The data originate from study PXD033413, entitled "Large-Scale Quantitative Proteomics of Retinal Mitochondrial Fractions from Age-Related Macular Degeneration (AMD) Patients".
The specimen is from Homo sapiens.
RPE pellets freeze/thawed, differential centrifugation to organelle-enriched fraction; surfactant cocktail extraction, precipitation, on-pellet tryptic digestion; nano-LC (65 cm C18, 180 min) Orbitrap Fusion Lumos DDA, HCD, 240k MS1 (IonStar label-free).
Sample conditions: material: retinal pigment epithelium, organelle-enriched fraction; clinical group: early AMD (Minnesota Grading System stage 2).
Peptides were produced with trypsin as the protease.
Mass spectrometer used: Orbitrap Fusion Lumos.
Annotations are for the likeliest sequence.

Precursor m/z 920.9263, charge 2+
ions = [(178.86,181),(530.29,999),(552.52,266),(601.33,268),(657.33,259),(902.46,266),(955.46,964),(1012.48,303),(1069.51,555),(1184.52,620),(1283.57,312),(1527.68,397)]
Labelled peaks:
530.29 → y(6)
601.33 → y(7)
955.46 → y(10)
1012.48 → y(11)
1069.51 → y(12)
1184.52 → y(13)
1283.57 → y(14)
1527.68 → y(16)
Match: NAKDEVDGGPPC(+57.02)APGGTAK (confidence 90%)
Modified residues: carbamidomethylation on C12
Molecular formula: C75H121N23O29S
Calculated mass: 1839.8421 Da
Error: -2.2 ppm
Matched intensity: 82%
Bonds covered: 8 of 18
Organism: Homo sapiens
Termini: one end was not made by the enzyme
Residues the ladder does not order: N1-K3, D4-E5, P10-C12, P14-K19